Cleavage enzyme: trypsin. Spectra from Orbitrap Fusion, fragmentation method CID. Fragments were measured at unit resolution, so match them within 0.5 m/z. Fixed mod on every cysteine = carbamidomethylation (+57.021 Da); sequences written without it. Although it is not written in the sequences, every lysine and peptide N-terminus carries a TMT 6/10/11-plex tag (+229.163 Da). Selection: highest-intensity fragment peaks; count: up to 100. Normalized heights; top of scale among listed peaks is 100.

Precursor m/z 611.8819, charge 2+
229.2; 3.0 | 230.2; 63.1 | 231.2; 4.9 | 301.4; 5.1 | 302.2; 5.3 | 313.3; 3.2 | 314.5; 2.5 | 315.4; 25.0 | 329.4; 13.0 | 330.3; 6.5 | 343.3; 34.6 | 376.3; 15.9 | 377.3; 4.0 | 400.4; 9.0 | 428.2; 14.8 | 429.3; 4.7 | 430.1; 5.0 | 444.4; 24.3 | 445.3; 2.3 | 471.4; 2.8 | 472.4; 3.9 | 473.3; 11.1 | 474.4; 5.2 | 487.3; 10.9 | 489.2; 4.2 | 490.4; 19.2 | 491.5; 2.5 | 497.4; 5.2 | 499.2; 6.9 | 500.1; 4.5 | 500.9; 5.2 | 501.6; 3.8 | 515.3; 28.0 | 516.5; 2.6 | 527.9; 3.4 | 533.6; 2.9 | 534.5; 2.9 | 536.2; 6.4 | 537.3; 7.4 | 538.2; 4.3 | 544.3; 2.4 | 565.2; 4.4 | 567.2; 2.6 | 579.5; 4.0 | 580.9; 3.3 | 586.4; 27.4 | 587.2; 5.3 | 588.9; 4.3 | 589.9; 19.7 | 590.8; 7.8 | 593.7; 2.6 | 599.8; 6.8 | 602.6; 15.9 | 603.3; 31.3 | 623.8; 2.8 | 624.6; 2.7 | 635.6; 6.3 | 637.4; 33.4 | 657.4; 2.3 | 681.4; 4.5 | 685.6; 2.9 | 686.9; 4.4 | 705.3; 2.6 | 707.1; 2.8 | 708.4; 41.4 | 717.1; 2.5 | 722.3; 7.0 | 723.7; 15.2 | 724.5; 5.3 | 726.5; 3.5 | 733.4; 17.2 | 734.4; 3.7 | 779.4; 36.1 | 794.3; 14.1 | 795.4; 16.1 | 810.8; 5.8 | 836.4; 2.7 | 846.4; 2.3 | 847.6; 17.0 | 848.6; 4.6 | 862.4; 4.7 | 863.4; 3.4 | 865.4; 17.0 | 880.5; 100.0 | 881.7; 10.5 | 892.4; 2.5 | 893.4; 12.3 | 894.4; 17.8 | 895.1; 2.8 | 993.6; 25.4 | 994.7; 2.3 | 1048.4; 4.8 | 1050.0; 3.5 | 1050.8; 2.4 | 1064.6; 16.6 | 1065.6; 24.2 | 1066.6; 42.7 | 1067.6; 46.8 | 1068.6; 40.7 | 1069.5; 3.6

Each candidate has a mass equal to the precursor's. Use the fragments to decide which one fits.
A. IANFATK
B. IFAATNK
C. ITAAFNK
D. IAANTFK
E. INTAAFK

ITAAFNK, option C. Matched ions (b and y): 5 for A, 6 for B, 12 for C, 6 for D and 4 for E.

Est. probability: 99%
Ions assigned:
ion	m/z
y6	880.5
y4	708.4
y5	779.4
b1	343.3
y3	637.4
parent-H2O++	603.3
b3	515.3
b4	586.4
a1	315.4
b2	444.4
y2	490.4
b5	733.4
b6	847.6
y1	376.3
y2-NH3	473.3
a3	487.3
y6 iso1	881.7
b4 iso1	587.2
b3-H2O	497.4
b6 iso1	848.6
y1 iso1	377.3
b5 iso1	734.4
b3 iso1	516.5
y2 iso1	491.5
b2 iso1	445.3